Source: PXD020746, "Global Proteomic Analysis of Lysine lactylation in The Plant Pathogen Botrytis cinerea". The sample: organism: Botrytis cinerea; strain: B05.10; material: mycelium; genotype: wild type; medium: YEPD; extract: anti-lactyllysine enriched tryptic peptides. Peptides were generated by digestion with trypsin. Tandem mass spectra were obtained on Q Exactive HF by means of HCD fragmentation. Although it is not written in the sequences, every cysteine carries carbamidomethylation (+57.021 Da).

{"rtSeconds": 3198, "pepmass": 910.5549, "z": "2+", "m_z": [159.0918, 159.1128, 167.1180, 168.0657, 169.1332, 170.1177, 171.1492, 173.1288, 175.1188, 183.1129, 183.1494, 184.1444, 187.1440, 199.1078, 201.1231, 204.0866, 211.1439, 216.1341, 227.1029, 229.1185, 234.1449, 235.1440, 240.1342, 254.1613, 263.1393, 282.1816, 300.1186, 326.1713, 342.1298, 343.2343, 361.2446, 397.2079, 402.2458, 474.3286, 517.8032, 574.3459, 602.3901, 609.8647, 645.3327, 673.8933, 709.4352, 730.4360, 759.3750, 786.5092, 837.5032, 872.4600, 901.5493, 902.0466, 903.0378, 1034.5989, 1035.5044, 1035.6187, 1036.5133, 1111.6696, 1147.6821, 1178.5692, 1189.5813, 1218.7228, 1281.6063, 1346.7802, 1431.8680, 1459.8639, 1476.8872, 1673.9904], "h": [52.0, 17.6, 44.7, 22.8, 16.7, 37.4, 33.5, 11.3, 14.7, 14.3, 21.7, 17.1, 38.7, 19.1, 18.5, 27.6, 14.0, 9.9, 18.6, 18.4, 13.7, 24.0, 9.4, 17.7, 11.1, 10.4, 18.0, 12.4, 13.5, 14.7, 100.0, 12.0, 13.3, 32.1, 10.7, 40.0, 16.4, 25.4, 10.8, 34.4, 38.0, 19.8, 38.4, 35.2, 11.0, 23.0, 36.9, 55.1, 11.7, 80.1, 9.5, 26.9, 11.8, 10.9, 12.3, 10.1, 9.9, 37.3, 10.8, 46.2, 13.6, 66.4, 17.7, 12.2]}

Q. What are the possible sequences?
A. RPGLTLAPLDLAQIK[hydroxyisobutyryl]K - 85%

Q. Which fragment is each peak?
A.
183.1494	internal PL-CO
201.1231	internal LD-CO
211.1439	internal PL
229.1185	internal LD
254.1613	b2
282.1816	internal LAP
326.1713	internal PLD
343.2343	y2-H2O
361.2446	y2
397.2079	internal APLD
474.3286	y3
517.8032	b10++
574.3459	b11++
602.3901	y4
609.8647	b12++
673.8933	b13++
709.4352	b7
730.4360	b14++
786.5092	y6
837.5032	b15++
902.0466	precursor-NH3++
1034.5989	b10
1111.6696	y9
1147.6821	b11
1218.7228	b12
1346.7802	b13
1431.8680	a14
1459.8639	b14
1673.9904	b15

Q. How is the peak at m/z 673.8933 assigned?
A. m/z 673.8933, ion b13++, the first 13 residues (RPGLTLAPLDLAQ), charge 2+.

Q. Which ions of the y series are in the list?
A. y2, y3, y4, y6 and y9.